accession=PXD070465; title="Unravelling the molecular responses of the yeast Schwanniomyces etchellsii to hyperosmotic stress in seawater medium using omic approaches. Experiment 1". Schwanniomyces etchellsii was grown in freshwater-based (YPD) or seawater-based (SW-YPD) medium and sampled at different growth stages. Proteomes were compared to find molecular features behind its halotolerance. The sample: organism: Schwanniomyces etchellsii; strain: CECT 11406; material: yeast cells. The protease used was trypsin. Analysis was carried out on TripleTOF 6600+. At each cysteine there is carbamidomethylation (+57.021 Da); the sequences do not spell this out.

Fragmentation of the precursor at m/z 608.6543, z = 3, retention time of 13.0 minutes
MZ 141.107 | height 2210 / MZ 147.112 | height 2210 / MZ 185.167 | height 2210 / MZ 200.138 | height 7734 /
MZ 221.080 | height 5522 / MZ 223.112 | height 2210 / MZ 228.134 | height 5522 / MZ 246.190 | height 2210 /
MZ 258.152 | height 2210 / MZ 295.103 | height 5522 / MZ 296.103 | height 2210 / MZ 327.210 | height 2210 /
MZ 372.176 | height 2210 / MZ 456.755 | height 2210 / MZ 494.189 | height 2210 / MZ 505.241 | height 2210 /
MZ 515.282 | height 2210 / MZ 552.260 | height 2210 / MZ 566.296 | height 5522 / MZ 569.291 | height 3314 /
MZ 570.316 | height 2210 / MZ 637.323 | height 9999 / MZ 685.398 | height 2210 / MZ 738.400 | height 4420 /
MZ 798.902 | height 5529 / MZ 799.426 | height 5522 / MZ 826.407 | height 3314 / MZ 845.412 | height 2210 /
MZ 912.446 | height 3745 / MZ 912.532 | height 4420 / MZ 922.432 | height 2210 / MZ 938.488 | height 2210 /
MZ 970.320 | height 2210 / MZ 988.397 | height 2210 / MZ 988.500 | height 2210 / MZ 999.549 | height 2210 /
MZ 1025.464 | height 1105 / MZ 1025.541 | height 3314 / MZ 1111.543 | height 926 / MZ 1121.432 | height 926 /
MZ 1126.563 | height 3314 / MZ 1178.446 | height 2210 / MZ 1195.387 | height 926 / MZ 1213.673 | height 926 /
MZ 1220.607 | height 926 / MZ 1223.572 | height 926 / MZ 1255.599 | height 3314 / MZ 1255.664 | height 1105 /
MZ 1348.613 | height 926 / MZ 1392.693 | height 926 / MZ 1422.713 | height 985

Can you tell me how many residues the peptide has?
The peptide has 16 residues.

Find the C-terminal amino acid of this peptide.
Lysine, K.

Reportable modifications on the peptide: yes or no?
None to report.

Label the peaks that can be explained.
147.112 = y1 +K, 566.296 = y4 +YQQ, 637.323 = y5 +A, 912.446 = y8 +SST, 1025.541 = y9 +L, 1126.563 = y10 +T, 1255.599 = y11 +E, 798.902 = y14++ +VNK, 228.134 = b2 +NL, 799.426 = b7, 912.532 = b8 +L, 456.755 = b8++, 999.549 = b9 +S, 200.138 = a2

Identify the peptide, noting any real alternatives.
NLVNKETLSSTAYQQK (confidence 99%)

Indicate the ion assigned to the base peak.
The signal at m/z 637.323 is annotated y5: the last 5 residues (AYQQK), charge 1+.

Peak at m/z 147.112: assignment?
That's y1 at m/z 147.112, in other words the last residue (K), charge 1+.

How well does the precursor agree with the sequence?
The calculated value is m/z 608.6548, and the resulting error is -0.8 ppm.

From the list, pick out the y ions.
y1, y4, y5, y8, y9, y10, y11 and y14.